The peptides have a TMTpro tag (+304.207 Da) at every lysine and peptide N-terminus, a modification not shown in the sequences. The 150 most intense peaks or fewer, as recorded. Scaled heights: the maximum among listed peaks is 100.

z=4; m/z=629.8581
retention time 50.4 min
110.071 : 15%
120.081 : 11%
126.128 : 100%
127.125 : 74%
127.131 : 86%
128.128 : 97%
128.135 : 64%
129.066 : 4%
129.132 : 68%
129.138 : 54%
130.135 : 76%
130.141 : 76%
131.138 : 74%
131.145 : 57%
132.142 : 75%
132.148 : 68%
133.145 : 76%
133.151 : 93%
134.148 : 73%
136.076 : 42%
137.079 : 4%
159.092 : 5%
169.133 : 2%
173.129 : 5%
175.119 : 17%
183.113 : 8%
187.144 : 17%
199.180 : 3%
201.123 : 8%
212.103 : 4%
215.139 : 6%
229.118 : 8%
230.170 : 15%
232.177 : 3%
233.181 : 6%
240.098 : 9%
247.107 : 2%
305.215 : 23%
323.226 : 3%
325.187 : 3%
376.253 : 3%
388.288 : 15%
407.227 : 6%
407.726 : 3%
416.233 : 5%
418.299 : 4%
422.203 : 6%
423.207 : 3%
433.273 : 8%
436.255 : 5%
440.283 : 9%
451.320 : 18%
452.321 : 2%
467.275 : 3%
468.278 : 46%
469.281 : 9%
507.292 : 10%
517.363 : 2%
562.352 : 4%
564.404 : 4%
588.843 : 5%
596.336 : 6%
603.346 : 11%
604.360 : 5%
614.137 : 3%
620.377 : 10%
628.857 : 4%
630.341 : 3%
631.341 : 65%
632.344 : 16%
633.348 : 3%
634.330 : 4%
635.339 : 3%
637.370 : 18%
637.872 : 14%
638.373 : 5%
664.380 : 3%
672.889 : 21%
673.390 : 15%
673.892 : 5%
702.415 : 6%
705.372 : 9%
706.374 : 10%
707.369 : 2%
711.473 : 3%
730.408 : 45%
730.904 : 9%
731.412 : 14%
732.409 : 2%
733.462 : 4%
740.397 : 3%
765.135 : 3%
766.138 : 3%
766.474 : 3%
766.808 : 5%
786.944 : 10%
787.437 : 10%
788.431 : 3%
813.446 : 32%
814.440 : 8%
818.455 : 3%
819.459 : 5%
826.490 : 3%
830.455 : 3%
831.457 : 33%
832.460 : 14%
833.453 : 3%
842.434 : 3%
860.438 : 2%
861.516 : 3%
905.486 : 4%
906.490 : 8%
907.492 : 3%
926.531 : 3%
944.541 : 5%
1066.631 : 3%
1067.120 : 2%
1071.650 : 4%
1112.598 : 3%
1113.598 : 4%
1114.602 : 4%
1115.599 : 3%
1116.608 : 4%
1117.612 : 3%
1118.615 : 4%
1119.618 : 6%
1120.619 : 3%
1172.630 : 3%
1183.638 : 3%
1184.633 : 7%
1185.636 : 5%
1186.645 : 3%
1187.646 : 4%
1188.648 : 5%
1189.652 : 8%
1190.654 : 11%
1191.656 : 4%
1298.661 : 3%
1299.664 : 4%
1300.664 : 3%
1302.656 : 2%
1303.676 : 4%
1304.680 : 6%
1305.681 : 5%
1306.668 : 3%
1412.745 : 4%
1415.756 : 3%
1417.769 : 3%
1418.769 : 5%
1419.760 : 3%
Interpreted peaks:
| m/z | ion |
|---|---|
| 110.07 | imm. H |
| 120.08 | imm. F |
| 126.13 | tag reporter |
| 127.13 | tag reporter |
| 127.13 | tag reporter |
| 128.13 | tag reporter |
| 128.14 | tag reporter |
| 129.13 | tag reporter |
| 129.14 | tag reporter |
| 130.14 | tag reporter |
| 130.14 | tag reporter |
| 131.14 | tag reporter |
| 131.15 | tag reporter |
| 132.14 | tag reporter |
| 132.15 | tag reporter |
| 133.15 | tag reporter |
| 133.15 | tag reporter |
| 134.15 | tag reporter |
| 136.08 | imm. Y |
| 137.08 | imm. Y isotope |
| 173.13 | internal-VT-CO |
| 183.11 | internal-VT-H2O |
| 187.14 | internal-TI-CO |
| 201.12 | internal-VT |
| 215.14 | internal-TI |
| 229.12 | internal-ID |
| 305.22 | tag ion |
| 440.28 | a1 |
| 451.32 | y1 |
| 452.32 | y1 isotope |
| 468.28 | b1 |
| 469.28 | b1 isotope |
| 564.40 | y2 |
| 588.84 | y7++ |
| 603.35 | a2 |
| 637.37 | y8++ |
| 637.87 | y8++ isotope |
| 638.37 | y8++ 2nd isotope |
| 664.38 | y9-NH3++ |
| 672.89 | y9++ |
| 673.39 | y9++ isotope |
| 673.89 | y9++ 2nd isotope |
| 702.42 | a3 |
| 711.47 | y3 |
| 730.41 | b3 |
| 731.41 | b3 isotope |
| 732.41 | b3 2nd isotope |
| 786.94 | y11++ |
| 813.45 | b4-H2O |
| 831.46 | b4 |
| 832.46 | b4 isotope |
| 926.53 | b5-H2O |
| 944.54 | b5 |
Sequences that fit:
1. YYVTIIDAPGHRDFIK (secure, 99%)
Formula: C106[13C]14H184N24[15N]4O30 | Monoisotopic mass: 2515.4084 Da

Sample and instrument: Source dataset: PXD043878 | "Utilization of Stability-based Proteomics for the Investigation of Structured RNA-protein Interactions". The sample was taken from Homo sapiens. Proteolytic enzyme: trypsin. These are HCD spectra acquired on Orbitrap Exploris 480.